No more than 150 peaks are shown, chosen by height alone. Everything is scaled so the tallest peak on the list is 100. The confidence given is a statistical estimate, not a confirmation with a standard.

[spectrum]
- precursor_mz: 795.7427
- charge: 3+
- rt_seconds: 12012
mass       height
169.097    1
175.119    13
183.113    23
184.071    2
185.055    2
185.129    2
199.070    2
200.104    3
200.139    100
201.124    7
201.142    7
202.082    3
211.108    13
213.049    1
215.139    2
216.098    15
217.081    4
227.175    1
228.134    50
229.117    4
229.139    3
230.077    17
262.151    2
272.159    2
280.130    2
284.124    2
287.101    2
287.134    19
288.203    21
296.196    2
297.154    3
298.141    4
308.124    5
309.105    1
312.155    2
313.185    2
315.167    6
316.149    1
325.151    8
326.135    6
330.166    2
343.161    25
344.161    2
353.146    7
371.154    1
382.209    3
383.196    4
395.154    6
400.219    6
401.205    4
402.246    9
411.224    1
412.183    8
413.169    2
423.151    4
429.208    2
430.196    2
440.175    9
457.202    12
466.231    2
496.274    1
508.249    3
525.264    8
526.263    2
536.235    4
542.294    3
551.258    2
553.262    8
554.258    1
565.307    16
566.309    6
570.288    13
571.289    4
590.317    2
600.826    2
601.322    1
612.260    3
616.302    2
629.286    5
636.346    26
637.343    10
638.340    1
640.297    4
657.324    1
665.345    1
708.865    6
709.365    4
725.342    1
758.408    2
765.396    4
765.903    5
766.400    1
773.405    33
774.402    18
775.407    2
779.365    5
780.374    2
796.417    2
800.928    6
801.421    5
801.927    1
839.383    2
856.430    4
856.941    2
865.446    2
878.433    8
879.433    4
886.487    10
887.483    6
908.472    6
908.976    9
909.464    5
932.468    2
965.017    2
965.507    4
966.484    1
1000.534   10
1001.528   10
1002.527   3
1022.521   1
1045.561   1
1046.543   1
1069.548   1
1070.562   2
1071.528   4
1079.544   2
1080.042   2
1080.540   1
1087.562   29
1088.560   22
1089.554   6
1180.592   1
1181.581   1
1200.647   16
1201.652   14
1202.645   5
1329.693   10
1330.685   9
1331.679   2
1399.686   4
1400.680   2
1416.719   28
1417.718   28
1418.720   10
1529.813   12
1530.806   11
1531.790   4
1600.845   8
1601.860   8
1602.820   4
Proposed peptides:
#1 NLDNLSQALSELSNLHAYNLR, high
Formula: C102H165N31O35
Source protein: Hemoglobin alpha, subunit D (HBAD, A0A674HCY7)
Residues: 72-92
Precursor neutral mass: 2384.206 Da
Assigned peaks: a(2) at 200.14; b(2) at 228.13; y(6) at 773.41; y(9) at 1087.56; y(12) at 1416.72; y(12) 13C at 1417.72; y(5) at 636.35; b(3) at 343.16; internal LS-H2O at 183.11; y(9) 13C at 1088.56; y(2) at 288.20; internal SQA at 287.13; y(6) 13C at 774.40; internal DN at 230.08; y(4) at 565.31; y(10) at 1200.65; internal SQ at 216.10; y(10) 13C at 1201.65; y(1) at 175.12; b(5) at 570.29; b(2)-NH3 at 211.11; b(4) at 457.20; y(13) at 1529.81; y(13) 13C at 1530.81; y(5) 13C at 637.34; y(11) at 1329.69; y(8) at 1000.53; y(7) at 886.49; y(12) 13C2 at 1418.72; b(4)-NH3 at 440.18; y(3) at 402.25; y(16)²⁺ 13C at 908.98; y(11) 13C at 1330.69; b(5)-NH3 at 553.26; b(3)-H2O at 325.15; y(14) at 1600.85; y(14) 13C at 1601.86; a(2) 13C at 201.14; internal LS at 201.12; y(4) 13C at 566.31; a(3) at 315.17; y(16)²⁺ at 908.47; y(12)²⁺ at 708.87; y(14)²⁺ at 800.93; internal LSQA at 400.22; y(9) 13C2 at 1089.55; y(7) 13C at 887.48; b(3)-NH3 at 326.14; y(10) 13C2 at 1202.65; internal SE at 217.08; b(5) 13C at 571.29; internal ALSE at 401.21; y(12)-NH3 at 1399.69; b(6)-NH3 at 640.30; internal LD at 229.12; y(12)²⁺ 13C at 709.37; internal SN at 202.08; b(2) 13C at 229.14; internal QA at 200.10; a(5) at 542.29; a(4) at 429.21; internal AL at 185.13; internal LSE-H2O at 312.16; internal LSE at 330.17; b(3) 13C at 344.16; b(8)-NH3 at 839.38; y(19)²⁺ 13C at 1080.04; y(19)²⁺ at 1079.54; internal DNLS at 430.20; y(6) 13C2 at 775.41; internal SN-H2O at 184.07; y(17)²⁺ at 965.02; y(12)-NH3 13C at 1400.68; internal SE-H2O at 199.07; y(11) 13C2 at 1331.68; internal ALS at 272.16; internal QAL at 313.19; y(10)²⁺ at 600.83; y(9)-H2O at 1069.55; y(10)²⁺ 13C at 601.32; y(19)²⁺ 13C2 at 1080.54; y(11)²⁺ at 665.35; b(6) at 657.32; y(5) 13C2 at 638.34

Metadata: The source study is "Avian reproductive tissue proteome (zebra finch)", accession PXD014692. Organism of origin: Taeniopygia guttata. Recorded for this sample: run type: fraction series; extract: RIPA buffer protein extract, SDS-PAGE in-gel tryptic digest. Digestion enzyme: trypsin. The measurements used Q Exactive as the mass spectrometer and HCD for fragmentation.